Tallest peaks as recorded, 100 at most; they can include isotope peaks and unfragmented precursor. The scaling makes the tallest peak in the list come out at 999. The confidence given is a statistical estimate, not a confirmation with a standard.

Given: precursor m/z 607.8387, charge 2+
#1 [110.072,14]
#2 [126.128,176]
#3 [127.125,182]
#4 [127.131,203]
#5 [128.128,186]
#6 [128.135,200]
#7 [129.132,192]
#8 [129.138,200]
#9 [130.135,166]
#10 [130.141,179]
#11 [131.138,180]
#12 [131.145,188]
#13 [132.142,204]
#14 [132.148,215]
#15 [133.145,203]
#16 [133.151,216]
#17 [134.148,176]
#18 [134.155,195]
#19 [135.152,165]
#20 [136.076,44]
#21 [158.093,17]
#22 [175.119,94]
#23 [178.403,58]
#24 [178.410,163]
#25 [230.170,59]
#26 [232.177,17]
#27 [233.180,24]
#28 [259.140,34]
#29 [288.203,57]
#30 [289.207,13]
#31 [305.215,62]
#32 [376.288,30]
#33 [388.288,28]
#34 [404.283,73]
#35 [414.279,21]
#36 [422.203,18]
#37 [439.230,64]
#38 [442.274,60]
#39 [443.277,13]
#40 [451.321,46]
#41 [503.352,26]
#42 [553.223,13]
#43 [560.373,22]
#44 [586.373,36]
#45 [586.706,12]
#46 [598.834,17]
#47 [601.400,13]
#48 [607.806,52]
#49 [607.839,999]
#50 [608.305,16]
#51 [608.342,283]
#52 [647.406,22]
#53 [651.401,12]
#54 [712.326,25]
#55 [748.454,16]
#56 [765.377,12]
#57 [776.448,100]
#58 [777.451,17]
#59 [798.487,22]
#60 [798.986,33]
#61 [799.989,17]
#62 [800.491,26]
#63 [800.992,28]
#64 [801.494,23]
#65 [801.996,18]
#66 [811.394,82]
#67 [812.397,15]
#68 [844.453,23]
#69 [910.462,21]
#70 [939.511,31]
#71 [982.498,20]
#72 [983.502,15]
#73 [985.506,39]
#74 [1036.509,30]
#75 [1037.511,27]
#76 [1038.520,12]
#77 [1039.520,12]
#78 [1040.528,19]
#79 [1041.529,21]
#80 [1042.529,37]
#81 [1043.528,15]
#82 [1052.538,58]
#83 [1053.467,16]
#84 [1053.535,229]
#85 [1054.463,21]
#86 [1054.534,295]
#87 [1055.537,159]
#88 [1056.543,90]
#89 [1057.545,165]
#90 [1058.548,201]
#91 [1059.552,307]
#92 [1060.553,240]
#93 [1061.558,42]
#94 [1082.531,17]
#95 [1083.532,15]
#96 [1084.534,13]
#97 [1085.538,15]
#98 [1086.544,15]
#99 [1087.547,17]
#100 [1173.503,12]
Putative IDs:
* (tmtpro)-VVGSEYTR | 0.99
Modifications: a TMTpro tag on the N-terminus
Calculated monoisotopic mass: 1213.6627 Da
Mass error: +0.1 ppm
Matched intensity: 64%
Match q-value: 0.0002
Taxon: Homo sapiens
Observed mass: 1213.663 Da
Order not shown by the fragments: none
Ion assignments: 126.128 is tag reporter, 127.125 is tag reporter, 127.131 is tag reporter, 128.128 is tag reporter, 128.135 is tag reporter, 129.132 is tag reporter, 129.138 is tag reporter, 130.135 is tag reporter, 130.141 is tag reporter, 131.138 is tag reporter, 131.145 is tag reporter, 132.142 is tag reporter, 132.148 is tag reporter, 133.145 is tag reporter, 133.151 is tag reporter, 134.148 is tag reporter, 134.155 is tag reporter, 135.152 is tag reporter, 136.076 is Y immonium, 158.093 is y1-NH3, 175.119 is y1, 259.140 is y2-NH3, 305.215 is tag ion, 376.288 is a1, 404.283 is b1, 422.203 is y3-NH3, 439.230 is y3, 503.352 is b2, 560.373 is b3, 598.834 is precursor-H2O++, 607.839 is precursor++, 608.342 is precursor++ isotope, 647.406 is b4, 712.326 is y6, 748.454 is a5, 776.448 is b5, 777.451 is b5 isotope, 811.394 is y7, 812.397 is y7 isotope, 939.511 is b6

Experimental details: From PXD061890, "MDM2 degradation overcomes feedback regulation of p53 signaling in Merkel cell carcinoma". The sample derives from Homo sapiens. Digestion: trypsin. Fragmentation was carried out by HCD, with Orbitrap Fusion Lumos as the instrument.